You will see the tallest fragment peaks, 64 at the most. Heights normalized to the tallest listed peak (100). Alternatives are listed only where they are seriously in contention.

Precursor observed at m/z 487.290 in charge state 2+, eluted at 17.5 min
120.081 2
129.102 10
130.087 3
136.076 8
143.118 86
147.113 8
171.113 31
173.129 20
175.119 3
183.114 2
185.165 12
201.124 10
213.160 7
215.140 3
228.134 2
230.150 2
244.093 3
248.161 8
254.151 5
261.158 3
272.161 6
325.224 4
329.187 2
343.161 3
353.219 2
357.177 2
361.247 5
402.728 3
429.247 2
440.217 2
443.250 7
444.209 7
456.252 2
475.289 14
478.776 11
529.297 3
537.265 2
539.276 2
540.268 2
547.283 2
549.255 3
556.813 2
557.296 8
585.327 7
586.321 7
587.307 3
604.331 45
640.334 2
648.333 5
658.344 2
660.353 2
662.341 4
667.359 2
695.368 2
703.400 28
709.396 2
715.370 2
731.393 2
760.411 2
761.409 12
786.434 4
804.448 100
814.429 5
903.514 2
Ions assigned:
  147.113 y1
  549.255 y5
  662.341 y6
  761.409 y7
  213.160 b2
  129.102 y1-H2O
  130.087 y1-NH3
  185.165 a2
  478.776 prec-NH3++
Peptide: VIVLAEDSK
Match probability: 90%
Also possible: nothing close
Chemical formula: C43H76N10O15 | Intensity explained: 12% | Bond coverage: 4 of 8 | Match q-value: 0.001 | From protein: Methanogenesis marker protein 6 (MMP0337, Q6M0D4) | Stretches of unproven order: V1-I2, A5-S8

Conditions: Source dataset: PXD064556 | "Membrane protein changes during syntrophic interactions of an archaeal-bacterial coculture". The study's record names Nitratidesulfovibrio vulgaris str. Hildenborough and Methanococcus maripaludis S2. Stationary-phase cells pelleted, washed, sonicated in Tris; 100 µg protein reduced, alkylated and trypsin-digested by protein aggregation capture; peptides analysed by EASY nanoLC1000 with Orbitrap Exploris 480 MS/MS, label-free. Recorded for this sample: treatment: monoculture; material: whole cells; medium: CCMA medium, anaerobic, 37 °C; time: stationary phase. Digestion: trypsin. The instrument in this experiment was Orbitrap Exploris 480; ions were fragmented by HCD.